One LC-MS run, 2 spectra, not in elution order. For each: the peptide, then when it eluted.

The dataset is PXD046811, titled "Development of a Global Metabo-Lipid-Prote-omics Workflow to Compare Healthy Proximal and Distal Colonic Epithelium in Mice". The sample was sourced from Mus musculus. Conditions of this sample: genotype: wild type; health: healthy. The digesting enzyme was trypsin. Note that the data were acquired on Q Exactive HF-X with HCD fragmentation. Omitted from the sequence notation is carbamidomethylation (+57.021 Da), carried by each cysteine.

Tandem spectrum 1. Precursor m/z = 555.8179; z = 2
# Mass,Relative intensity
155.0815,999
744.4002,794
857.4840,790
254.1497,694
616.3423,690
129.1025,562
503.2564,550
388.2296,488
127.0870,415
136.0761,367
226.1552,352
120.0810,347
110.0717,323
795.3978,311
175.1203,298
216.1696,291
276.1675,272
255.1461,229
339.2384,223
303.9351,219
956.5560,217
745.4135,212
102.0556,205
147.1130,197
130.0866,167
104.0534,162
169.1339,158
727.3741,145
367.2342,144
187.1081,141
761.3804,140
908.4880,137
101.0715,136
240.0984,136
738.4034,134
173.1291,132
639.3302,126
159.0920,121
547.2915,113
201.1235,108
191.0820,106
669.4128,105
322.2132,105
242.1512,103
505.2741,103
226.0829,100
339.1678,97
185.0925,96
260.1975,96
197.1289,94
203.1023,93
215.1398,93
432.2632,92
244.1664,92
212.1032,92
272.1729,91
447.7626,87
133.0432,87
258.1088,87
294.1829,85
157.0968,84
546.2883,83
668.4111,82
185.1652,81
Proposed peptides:
#1 GPVLQLN[Deamidated]NVR | very strong, 98%
Fragment assignments: [(101.0715, "Imm-Q"), (127.0870, "a2"), (155.0815, "b2"), (169.1339, "internal PV-28"), (175.1203, "y1"), (197.1289, "internal PV"), (226.1552, "a3"), (242.1512, "internal LQ"), (254.1497, "b3"), (339.2384, "a4"), (367.2342, "b4"), (388.2296, "y3"), (503.2564, "y4"), (616.3423, "y5"), (727.3741, "y6-17"), (744.4002, "y6"), (857.4840, "y7"), (956.5560, "y8")]
Elution time: 65.2 minutes

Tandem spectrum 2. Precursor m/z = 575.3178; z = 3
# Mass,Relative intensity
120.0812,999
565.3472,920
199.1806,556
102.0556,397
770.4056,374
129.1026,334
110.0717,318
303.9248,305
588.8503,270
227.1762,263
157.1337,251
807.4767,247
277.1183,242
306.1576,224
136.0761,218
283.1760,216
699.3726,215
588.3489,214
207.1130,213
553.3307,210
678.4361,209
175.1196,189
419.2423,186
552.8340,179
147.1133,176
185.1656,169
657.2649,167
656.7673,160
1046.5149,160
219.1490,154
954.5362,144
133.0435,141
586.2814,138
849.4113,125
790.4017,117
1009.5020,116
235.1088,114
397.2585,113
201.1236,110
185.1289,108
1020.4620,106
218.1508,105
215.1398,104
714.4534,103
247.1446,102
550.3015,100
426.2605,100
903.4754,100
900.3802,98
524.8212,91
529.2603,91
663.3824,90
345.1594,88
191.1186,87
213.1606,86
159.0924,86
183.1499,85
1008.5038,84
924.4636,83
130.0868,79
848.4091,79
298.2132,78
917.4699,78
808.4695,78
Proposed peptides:
#1 N[Deamidated]GKDLGLAFEIPAHIK | very strong, 98%
Fragment assignments: [(102.0556, "Imm-E"), (110.0717, "Imm-H"), (120.0812, "Imm-F"), (129.1026, "y1-18"), (130.0868, "y1-17"), (147.1133, "y1"), (283.1760, "y5^2"), (306.1576, "internal PAH"), (397.2585, "y3"), (419.2423, "internal IPAH"), (529.2603, "b5"), (565.3472, "y5"), (586.2814, "b6"), (678.4361, "y6"), (699.3726, "b7"), (770.4056, "b8"), (807.4767, "y7"), (917.4699, "b9"), (954.5362, "y8"), (1046.5149, "b10")]
Elution time: 87.6 minutes